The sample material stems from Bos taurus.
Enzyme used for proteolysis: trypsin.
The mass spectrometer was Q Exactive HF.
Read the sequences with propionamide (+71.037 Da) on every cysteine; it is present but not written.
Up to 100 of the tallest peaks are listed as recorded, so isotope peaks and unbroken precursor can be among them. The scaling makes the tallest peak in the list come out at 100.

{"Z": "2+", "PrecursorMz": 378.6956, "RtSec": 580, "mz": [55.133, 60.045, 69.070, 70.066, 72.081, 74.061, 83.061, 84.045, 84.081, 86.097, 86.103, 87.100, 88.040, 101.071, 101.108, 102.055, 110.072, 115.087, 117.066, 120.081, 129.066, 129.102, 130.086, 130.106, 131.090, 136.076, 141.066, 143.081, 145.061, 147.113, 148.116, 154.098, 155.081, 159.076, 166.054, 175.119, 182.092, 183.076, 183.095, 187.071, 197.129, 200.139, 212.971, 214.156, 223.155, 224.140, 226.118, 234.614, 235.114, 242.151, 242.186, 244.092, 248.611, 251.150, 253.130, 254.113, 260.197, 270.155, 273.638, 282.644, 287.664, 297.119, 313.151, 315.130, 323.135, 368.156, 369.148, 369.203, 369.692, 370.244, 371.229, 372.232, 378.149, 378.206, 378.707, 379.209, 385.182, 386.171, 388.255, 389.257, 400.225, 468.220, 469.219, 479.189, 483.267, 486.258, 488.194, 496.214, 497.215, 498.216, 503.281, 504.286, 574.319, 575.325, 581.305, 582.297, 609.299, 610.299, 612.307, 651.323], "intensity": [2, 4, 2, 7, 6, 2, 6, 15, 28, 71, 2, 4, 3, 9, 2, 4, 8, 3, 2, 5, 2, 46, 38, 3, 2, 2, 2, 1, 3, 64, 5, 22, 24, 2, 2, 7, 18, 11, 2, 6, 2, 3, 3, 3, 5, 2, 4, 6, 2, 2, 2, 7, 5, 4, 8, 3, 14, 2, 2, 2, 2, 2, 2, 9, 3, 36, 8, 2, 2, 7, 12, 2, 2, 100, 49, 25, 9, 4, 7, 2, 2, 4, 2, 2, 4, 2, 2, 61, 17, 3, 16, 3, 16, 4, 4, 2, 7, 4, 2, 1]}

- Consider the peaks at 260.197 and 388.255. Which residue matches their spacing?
  Measured gap 128.058 versus residue mass 128.059: a match to glutamine (Q).

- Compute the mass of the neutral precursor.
  That works out to 755.377 Da: (m/z − 1.00728) × 2.

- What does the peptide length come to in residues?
  The peptide has 7 residues.

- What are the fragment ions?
  y(1) = 147.113 | y(2) = 260.197 | y(3) = 388.255 | y(4) = 503.281 | y(5) = 574.319 | y(5)^2 = 287.664 | b(2) = 183.076 | b(3) = 254.113 | y(1)-H2O = 129.102 | y(1)-NH3 = 130.086 | y(2)-H2O = 242.186 | y(3)-H2O = 370.244 | y(3)-NH3 = 371.229 | y(4)-NH3 = 486.258 | b(5)-H2O = 479.189 | a(1) = 84.045 | a(2) = 155.081 | a(3) = 226.118 | p-H2O^2 = 369.692 | internal AA-CO = 115.087 | internal AA = 143.081 | internal AD-CO = 159.076 | internal AD = 187.071 | internal QI-CO = 214.156 | internal QI = 242.151 | internal DQ = 244.092 | internal ADQ = 315.130 | imm(K-NH3) = 84.081 | imm(L/I) = 86.097 | imm(D) = 88.040 | imm(Q) = 101.071 | imm(K) = 101.108 | imm(L/I) 13C = 87.100 | y(1)-H2O 13C = 130.106 | y(1)-NH3 13C = 131.090 | y(1) 13C = 148.116 | y(3)-NH3 13C = 372.232 | y(3) 13C = 389.257 | y(4) 13C = 504.286 | y(5) 13C = 575.325

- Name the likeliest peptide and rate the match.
  (-17.03)-QAADQIK - 90%

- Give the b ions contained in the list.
  b2 and b3.

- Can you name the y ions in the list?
  y1, y2, y3, y4 and y5.

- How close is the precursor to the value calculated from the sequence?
  A theoretical m/z of 378.6980 puts the error at -6.2 ppm.